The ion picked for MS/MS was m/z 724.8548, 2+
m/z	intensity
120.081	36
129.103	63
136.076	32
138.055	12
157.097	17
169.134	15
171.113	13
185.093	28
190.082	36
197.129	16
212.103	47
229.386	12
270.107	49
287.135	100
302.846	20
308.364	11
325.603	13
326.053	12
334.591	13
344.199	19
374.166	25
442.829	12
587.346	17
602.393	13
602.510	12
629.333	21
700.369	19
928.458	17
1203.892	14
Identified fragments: y2 +NG 190.082, y3 +P 287.135, y4 +S 374.166, b2 +GI 171.113, y3-17 270.107, internal PVF 344.199, Imm-F 120.081
Proposed peptides:
* GIKGDSSSPVFSPNG [90%]
Mods: none
Molecular formula: C62H97N17O23
Explained intensity: 39%
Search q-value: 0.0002
Protein match: Dipeptidyl-peptidase 5 (AFUA_2G09030, P0C959)
Location: 285-299
Precursor neutral mass: 1447.695 Da
Residues whose order the peaks leave open: G1-I2, K3-F11, N14-G15

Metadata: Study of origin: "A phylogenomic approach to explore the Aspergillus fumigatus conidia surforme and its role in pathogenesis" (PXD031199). Experimental condition: material: conidial surface peptides (trypsin shaving); medium: potato dextrose agar. Cleaved with trypsin. The instrument in this experiment was Q Exactive HF.